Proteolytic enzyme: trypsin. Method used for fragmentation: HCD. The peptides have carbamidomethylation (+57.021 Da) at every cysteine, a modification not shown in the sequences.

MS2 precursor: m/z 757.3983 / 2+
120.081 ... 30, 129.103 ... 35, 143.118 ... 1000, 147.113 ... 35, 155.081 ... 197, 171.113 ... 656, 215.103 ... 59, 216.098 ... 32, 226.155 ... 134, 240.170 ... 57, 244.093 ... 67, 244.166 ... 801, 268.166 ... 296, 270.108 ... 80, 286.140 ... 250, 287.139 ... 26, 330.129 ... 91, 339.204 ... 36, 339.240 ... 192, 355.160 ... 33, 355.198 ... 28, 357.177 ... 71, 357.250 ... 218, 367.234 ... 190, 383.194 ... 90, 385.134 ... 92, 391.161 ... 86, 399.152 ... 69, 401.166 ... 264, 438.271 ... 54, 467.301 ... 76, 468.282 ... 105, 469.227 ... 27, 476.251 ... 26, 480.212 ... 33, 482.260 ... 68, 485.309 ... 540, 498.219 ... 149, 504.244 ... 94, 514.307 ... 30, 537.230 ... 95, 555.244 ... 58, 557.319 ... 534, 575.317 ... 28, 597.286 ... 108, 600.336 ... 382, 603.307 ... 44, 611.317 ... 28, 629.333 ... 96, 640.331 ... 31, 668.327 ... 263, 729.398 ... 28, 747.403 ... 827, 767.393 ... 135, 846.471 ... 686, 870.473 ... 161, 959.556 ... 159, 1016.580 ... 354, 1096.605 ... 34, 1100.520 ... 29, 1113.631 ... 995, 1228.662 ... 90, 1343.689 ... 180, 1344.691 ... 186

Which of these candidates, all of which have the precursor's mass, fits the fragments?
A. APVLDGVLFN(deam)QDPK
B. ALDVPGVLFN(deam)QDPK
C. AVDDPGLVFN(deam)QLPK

Choice C, AVDDPGLVFN(deam)QLPK.

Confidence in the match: 0.99
Marked peaks: 120.081 = imm F, 129.103 = y1-H2O, 143.118 = a2, 147.113 = y1, 155.081 = int PG, 171.113 = b2, 215.103 = int VD, 216.098 = int N(deam)Q-CO, 226.155 = y2-H2O, 244.093 = int N(deam)Q, 244.166 = y2, 268.166 = int PGL, 270.108 = int DPG, 286.140 = b3, 330.129 = int VDD, 339.204 = int QLP, 339.240 = y3-H2O, 357.177 = int N(deam)QL, 357.250 = y3, 367.234 = int PGLV, 383.194 = int DPGL, 385.134 = int DDPG, 391.161 = int FN(deam)Q, 401.166 = b4, 467.301 = y4-H2O, 468.282 = y4-NH3, 480.212 = b5-H2O, 485.309 = y4, 498.219 = b5, 504.244 = int FN(deam)QL, 537.230 = b6-H2O, 555.244 = b6, 557.319 = y10++, 600.336 = y5, 629.333 = int PGLVFN(deam), 640.331 = a7, 668.327 = b7, 747.403 = y6, 767.393 = b8, 846.471 = y7, 959.556 = y8, 1016.580 = y9, 1096.605 = y10-NH3, 1113.631 = y10, 1228.662 = y11, 1343.689 = y12, 1344.691 = y12 M+1